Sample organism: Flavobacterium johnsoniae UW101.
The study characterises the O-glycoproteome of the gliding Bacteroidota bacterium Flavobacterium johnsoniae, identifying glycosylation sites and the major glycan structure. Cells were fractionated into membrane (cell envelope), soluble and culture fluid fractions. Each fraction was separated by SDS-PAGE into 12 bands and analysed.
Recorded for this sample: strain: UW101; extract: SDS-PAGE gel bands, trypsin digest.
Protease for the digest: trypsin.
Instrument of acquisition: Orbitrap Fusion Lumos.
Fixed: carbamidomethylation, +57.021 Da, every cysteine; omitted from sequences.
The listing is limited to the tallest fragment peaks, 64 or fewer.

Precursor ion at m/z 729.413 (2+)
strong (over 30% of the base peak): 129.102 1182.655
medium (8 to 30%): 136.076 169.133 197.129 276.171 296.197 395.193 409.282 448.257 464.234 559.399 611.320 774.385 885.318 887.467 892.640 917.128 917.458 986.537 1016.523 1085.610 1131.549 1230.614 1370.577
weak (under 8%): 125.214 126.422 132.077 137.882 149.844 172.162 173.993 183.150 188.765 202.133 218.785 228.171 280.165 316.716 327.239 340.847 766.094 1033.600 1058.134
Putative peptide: FKPVVLYYGPFK (secure, 99%)
PTMs: none | Backbone bonds with an ion: 7 of 11 | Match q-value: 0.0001 | Taxon: Flavobacterium johnsoniae | Precursor neutral mass: 1456.811 Da | Residues whose order the peaks leave open: F1-K2, G9-K12
Fragment annotation: 129.102 = y1-H2O, 136.076 = immonium Y, 276.171 = b2, 296.197 = internal PVV, 409.282 = internal PVVL, 448.257 = y4, 611.320 = y5, 774.385 = y6, 887.467 = y7, 986.537 = y8, 1085.610 = y9, 1182.655 = y10